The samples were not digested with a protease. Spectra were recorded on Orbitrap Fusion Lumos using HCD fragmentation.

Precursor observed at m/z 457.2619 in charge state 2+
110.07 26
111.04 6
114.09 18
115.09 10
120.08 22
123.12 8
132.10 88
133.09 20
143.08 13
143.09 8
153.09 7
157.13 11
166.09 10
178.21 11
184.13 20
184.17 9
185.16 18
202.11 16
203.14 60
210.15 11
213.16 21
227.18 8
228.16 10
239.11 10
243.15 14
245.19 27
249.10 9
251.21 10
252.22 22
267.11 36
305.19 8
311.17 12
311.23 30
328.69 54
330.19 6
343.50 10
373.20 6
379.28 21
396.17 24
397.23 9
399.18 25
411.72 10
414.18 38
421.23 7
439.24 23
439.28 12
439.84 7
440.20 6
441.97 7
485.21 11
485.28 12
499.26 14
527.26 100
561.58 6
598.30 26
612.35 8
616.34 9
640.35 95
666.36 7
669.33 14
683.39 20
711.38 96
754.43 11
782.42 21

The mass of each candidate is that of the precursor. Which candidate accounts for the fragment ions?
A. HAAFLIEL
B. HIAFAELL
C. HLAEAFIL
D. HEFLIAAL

Choose D, HEFLIAAL. How many b and y ions does each candidate match? 2 for A, 4 for B, 4 for C and 8 for D.

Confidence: 99%
Assignments: b4 = 527.26 | b6 = 711.38 | b5 = 640.35 | y1 = 132.10 | y2 = 203.14 | b3 = 414.18 | b2 = 267.11 | immonium H = 110.07 | b3-18 = 396.17 | immonium F = 120.08 | b7 = 782.42 | a6 = 683.39 | y1-18 = 114.09 | a4 = 499.26 | int. AA = 143.08 | a7 = 754.43 | int. AA-28 = 115.09 | a2 = 239.11 | b2-18 = 249.10 | int. LI = 227.18 | a5 = 612.35